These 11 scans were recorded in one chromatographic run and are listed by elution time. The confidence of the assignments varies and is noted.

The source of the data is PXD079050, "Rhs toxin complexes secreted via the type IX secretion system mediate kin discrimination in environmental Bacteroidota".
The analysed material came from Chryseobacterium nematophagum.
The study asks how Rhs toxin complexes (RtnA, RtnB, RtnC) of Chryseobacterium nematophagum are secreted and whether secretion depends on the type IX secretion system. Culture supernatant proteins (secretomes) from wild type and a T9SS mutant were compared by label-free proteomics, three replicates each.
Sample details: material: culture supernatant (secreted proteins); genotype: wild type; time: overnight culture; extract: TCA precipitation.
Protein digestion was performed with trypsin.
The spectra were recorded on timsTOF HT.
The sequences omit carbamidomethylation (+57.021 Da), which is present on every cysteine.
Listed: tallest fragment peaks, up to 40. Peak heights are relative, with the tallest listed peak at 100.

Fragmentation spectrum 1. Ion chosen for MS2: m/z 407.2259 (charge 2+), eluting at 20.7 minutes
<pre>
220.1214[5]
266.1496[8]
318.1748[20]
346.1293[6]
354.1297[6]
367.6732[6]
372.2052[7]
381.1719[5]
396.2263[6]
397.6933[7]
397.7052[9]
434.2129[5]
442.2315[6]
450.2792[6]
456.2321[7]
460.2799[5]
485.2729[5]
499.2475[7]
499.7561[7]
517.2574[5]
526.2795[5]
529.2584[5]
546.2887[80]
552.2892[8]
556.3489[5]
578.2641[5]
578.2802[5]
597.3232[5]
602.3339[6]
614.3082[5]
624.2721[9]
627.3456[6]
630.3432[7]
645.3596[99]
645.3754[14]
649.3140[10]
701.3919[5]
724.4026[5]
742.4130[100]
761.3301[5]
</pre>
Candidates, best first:
- APVN[Deamidated]INGK | moderate
- APVNIN[Deamidated]GK | very weak
The doubt is over which residue is modified.
Fragment assignments under the best match:
742.41	y7
645.36	y6
546.29	y5
318.17	y3
442.23	internal VN[Deamidated]IN
529.26	y5-NH3

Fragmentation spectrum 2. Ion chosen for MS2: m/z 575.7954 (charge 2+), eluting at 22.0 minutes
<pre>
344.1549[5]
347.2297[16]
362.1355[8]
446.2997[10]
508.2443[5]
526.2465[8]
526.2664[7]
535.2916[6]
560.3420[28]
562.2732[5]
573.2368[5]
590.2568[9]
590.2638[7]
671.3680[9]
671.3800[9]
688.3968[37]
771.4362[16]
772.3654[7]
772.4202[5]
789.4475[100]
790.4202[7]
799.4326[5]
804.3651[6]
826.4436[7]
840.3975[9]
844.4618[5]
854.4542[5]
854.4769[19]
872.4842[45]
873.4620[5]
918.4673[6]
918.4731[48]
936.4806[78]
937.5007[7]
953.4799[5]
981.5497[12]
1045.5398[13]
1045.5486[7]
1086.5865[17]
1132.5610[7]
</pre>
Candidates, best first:
- N[Deamidated]VM[Oxidation]TQNVTVK | strong
Elemental formula: C47H83N13O18S
Error: +5.4 ppm
Explained intensity: 68%
Bond coverage: 6 of 9
Protein match: T9SS C-terminal target domain-containing protein (D1632_00030, A0A3M7LGI3)
Residues the ladder does not order: N1-V2, T8-K10
Fragment assignments:
789.45	y7
936.48	y8
918.47	y8-H2O
872.48	y8-CH4SO
688.40	y6
560.34	y5
347.23	y3
771.44	y7-H2O
446.30	y4
671.37	y6-NH3
362.14	b3
804.37	b7
344.15	internal TQN
573.24	b5-H2O
772.42	y7-NH3

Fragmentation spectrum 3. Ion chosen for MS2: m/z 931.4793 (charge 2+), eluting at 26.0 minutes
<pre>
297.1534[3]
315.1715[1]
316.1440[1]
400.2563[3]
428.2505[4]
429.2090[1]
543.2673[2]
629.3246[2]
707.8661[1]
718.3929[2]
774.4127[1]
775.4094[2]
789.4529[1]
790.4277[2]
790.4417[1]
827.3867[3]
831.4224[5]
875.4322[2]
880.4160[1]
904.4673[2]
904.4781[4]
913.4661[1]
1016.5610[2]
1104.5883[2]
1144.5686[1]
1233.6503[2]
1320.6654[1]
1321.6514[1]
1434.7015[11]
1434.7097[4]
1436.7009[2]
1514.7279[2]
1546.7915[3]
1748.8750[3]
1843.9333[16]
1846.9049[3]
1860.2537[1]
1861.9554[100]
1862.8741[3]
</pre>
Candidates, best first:
- ISNINSESIN[Deamidated]ASKQEVK | weak
- ISNINSESINASKQ[Deamidated]EVK | very weak
The doubt is over which residue is modified.
Protein match: Uncharacterized protein (D1632_14910, A0A3M7L7W7)
Fragment assignments under the best match:
1861.96	precursor
831.42	y15^2
1434.71	y13
428.25	b4
904.48	y8
400.26	a4
297.15	b3-H2O
1748.88	y16
827.39	b8-H2O
1104.59	y10
1233.65	y11
629.32	b6
774.41	y14^2
315.17	b3
789.45	y7
1144.57	b11
1320.67	y12

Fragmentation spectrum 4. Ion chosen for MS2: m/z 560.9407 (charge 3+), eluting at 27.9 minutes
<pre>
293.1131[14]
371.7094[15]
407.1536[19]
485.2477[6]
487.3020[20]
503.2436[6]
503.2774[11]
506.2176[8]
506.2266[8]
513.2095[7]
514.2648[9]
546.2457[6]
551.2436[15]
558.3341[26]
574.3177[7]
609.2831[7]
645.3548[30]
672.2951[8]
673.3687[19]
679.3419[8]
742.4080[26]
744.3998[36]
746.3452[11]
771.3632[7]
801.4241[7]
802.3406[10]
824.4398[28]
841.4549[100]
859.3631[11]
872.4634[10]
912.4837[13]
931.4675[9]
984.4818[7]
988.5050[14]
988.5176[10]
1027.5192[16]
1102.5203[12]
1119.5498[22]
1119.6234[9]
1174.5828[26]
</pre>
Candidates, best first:
- YENVFN[Deamidated]APADAPSKR picked at isotope +1 | strong
Elemental formula: C74H110N20O25
Explained intensity: 53%
Bond coverage: 10 of 14
Residues the ladder does not order: Y1-E2, P12-R15
Fragment assignments:
841.45	y8
744.40	y7
824.44	y8-NH3
558.33	y5
1174.58	y11
487.30	y4
407.15	b3
673.37	y6
1027.52	y10
293.11	b2
912.48	y9
514.26	y10^2
506.23	b4

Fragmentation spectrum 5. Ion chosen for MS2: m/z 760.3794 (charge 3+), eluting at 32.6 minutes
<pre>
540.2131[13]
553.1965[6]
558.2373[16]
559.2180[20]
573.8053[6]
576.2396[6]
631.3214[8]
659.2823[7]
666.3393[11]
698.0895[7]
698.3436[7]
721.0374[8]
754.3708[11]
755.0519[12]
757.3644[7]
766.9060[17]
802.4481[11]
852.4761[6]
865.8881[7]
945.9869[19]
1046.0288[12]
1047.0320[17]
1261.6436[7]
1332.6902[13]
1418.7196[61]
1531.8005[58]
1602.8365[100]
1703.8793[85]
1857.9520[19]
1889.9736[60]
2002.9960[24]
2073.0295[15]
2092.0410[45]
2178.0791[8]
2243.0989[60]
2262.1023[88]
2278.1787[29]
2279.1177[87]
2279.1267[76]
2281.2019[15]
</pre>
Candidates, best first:
- TSSNWTALSADGSLKPNQ[Deamidated]TTAK | weak
- TSSNWTALSADGSLKPN[Deamidated]QTTAK | very weak
The doubt is over which residue is modified.
Fragment assignments under the best match:
1602.84	y16
2279.12	precursor
1703.88	y17
1418.72	y14
1889.97	y18
1531.80	y15
559.22	b5-NH3
558.24	b5-H2O
2073.03	y20-H2O
1046.03	y20^2
754.37	precursor-H2O^3
666.34	y13^2
2178.08	y21
659.28	b6-H2O
576.24	b5

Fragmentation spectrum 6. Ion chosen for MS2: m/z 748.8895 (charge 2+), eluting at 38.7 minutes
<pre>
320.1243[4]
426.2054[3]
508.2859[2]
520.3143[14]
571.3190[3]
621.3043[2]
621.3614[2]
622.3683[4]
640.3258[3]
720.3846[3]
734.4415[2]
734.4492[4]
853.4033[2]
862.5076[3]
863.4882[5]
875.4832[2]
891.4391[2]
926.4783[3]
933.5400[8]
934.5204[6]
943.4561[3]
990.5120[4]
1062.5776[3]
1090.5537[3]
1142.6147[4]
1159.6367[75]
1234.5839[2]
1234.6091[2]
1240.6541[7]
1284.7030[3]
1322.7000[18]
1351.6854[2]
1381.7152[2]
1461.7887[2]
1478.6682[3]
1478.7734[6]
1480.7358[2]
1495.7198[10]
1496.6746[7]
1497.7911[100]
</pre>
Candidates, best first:
- SSYPQAQ[Deamidated]LTPYIK | moderate
- SSYPQ[Deamidated]AQLTPYIK | very weak
The doubt is over which residue is modified.
Protein match: Thiol-activated cytolysin (D1631_06400, A0A3M7L8Z7)
Fragment assignments under the best match:
1159.64	y10
1322.70	y11
520.31	y4
934.52	y8
863.49	y7
1142.61	y10-NH3
320.12	b3-H2O
571.32	y10-H2O^2
1062.58	y9
640.33	internal PQAQ[Deamidated]LT
734.44	y6
621.36	y5

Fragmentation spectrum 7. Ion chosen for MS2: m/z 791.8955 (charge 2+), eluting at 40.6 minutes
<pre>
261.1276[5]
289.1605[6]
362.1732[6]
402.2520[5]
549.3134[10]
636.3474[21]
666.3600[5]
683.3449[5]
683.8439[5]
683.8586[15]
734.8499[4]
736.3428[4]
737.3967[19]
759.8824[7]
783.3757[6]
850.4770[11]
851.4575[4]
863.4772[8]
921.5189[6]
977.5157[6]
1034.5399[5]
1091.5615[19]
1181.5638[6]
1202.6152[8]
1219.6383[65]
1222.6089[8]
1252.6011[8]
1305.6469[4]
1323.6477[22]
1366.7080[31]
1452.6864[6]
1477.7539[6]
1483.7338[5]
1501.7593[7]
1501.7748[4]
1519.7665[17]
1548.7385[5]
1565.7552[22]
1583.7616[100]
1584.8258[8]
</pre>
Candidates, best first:
- SQ[Deamidated]FPNSAIATINYR | weak
- SQFPNSAIATINYR picked at isotope +1 | very weak
The 1 Da shift has two readings: isotope or deamidation.
Fragment assignments under the best match:
1219.64	y11
1366.71	y12
737.40	y6
683.86	y12^2
850.48	y7
1202.62	y11-NH3
921.52	y8
1477.75	y13-H2O
783.38	precursor-NH3^2
666.36	y5

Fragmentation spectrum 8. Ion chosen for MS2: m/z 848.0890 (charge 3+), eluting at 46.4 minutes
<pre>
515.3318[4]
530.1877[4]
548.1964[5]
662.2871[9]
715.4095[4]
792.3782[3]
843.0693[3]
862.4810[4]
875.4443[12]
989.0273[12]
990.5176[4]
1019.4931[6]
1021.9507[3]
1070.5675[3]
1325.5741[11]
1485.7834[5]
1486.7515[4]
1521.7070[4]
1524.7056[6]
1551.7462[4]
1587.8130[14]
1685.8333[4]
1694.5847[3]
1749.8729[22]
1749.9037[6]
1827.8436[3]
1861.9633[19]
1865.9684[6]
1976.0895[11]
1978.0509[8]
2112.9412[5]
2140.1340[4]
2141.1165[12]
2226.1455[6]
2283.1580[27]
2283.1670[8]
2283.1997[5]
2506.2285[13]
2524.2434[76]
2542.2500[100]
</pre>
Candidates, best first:
- EEGSYLLYTHEKTEFQ[Deamidated]ALLNR | strong
Elemental formula: C114H172N28O38
Error: +2.5 ppm
Explained intensity: 36%
Bond coverage: 9 of 20
Protein match: MACPF domain-containing protein (D1632_02700, A0A3M7LDU7)
Residues the ladder does not order: E1-S4, H10-T13, Q16-A17, L18-R21
Fragment assignments:
2542.25	precursor
1587.81	y13
989.03	y16^2
548.20	b5-H2O
715.41	y6
862.48	y7
1486.75	y12
515.33	y4
1551.75	b13
2140.13	y17
1070.57	y17^2
792.38	b7
1827.84	b15

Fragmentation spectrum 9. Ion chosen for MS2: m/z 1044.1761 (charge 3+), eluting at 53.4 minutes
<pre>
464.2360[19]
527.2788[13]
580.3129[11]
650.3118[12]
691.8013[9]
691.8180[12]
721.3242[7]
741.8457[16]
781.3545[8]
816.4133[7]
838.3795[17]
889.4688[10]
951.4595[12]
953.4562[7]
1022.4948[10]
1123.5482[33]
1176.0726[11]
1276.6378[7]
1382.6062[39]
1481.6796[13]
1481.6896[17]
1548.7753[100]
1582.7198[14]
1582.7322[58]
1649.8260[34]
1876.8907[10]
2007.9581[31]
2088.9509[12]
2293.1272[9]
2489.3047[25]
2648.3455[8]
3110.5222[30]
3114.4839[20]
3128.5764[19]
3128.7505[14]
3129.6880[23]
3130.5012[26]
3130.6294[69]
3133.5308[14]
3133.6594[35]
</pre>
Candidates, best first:
- YIN[Deamidated]GGVDTTSSTNAVTPSQITALGMWDTTK | moderate
- YINGGVDTTSSTN[Deamidated]AVTPSQITALGMWDTTK | very weak
The doubt is over which residue is modified.
Fragment assignments under the best match:
1548.78	y14
1382.61	b14
1649.83	y15
1123.55	y10
2007.96	b20
3130.50	precursor
464.24	y4
838.38	y7
1582.72	b16
1481.68	b15
650.31	y5
951.46	y8
1022.49	y9
2293.13	b23
781.35	y6
816.41	y15-H2O^2

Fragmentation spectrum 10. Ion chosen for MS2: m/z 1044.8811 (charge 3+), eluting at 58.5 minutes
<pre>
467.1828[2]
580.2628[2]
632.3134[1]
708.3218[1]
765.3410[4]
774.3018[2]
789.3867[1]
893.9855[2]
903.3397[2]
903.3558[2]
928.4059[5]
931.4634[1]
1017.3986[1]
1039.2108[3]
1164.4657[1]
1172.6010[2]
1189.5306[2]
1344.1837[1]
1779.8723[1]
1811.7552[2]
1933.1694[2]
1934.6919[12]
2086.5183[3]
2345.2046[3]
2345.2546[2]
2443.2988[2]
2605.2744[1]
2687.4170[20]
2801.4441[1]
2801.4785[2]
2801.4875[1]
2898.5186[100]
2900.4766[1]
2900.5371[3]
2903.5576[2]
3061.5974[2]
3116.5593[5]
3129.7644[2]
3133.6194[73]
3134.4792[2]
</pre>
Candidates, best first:
- AYPNPFVDEVTISDIANVNKVLVN[Deamidated]DISGK | very weak
- AYPNPFVDEVTISDIANVN[Deamidated]KVLVNDISGK | very weak
- AYPNPFVDEVTISDIAN[Deamidated]VNKVLVNDISGK | very weak
The doubt is over which residue is modified.
Fragment assignments under the best match:
2898.52	y27
2687.42	y25
1039.21	precursor-NH3^3
3061.60	y28
2443.30	y23
893.99	y17^2
1172.60	y22^2
789.39	b7
2801.44	y26
1344.18	y25^2

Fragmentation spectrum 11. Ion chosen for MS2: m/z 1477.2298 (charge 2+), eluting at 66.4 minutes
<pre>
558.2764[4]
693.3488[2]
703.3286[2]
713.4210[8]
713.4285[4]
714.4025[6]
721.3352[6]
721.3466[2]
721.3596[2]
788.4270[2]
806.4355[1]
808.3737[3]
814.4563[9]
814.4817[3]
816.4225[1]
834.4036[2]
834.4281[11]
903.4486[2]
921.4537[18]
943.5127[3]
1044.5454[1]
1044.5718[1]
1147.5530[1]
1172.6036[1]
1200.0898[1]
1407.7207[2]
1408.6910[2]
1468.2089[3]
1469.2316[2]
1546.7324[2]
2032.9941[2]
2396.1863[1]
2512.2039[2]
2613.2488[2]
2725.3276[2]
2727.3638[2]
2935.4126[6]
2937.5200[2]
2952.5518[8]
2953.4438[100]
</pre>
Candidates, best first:
- DILTDYLSPEFIQDMQTQ[Deamidated]TPEQIVK | strong
- DILTDYLSPEFIQDMQTQTPEQ[Deamidated]IVK | very weak
The doubt is over which residue is modified.
Elemental formula: C131H205N29O46S
Error: +4.6 ppm
Explained intensity: 77%
Bond coverage: 12 of 24
Protein match: MACPF domain-containing protein (D1632_02700, A0A3M7LDU7)
Residues the ladder does not order: D1-I2, L3-D5, P9-E10, F11-I12, Q13-M15, P20-K25
Fragment assignments under the best match:
2953.44	precursor
921.45	b8
834.43	b7
814.46	y7
713.42	y6
721.34	b6
558.28	b5
1468.21	precursor-H2O^2
943.51	y8
2032.99	y17
1546.73	y13
693.35	a6
2725.33	y23
903.45	b8-H2O
703.33	b6-H2O
1407.72	b12
816.42	b7-H2O
1172.60	y10
1044.55	y9
2396.19	y20
1147.55	b10